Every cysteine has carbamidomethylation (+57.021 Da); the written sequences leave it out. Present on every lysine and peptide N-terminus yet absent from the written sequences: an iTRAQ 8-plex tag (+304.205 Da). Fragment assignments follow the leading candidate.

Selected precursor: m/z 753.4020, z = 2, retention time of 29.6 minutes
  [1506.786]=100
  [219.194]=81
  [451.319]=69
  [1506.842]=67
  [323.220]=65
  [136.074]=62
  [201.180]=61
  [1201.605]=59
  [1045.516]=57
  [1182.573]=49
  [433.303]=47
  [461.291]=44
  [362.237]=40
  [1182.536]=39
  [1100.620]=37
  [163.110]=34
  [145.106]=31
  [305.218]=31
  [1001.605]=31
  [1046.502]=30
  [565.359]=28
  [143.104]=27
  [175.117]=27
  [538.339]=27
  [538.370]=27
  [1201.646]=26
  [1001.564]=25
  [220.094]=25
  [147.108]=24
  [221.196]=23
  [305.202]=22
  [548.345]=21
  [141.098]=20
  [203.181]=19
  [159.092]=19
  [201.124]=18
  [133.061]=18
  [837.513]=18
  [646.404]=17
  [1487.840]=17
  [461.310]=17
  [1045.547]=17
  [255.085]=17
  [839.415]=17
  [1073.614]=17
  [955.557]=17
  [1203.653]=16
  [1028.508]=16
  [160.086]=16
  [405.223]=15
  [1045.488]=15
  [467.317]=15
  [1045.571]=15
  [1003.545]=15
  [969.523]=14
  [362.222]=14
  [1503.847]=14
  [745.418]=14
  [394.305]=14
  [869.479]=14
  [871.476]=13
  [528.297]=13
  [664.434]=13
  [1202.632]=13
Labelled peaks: 175.117 [y(1)], 1045.516 [y(8)], 362.237 [b(1)], 461.310 [b(2)], 969.523 [b(6)], 1203.653 [b(8)], 1028.508 [y(8)-NH3], 433.303 [a(2)], 136.074 [imm Y]
Call: GVPYTFFSQR
Confidence: uncertain, 55%

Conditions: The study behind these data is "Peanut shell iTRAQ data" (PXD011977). This sample is of Arachis hypogaea origin. The protease used was trypsin. Instrument: TripleTOF 5600.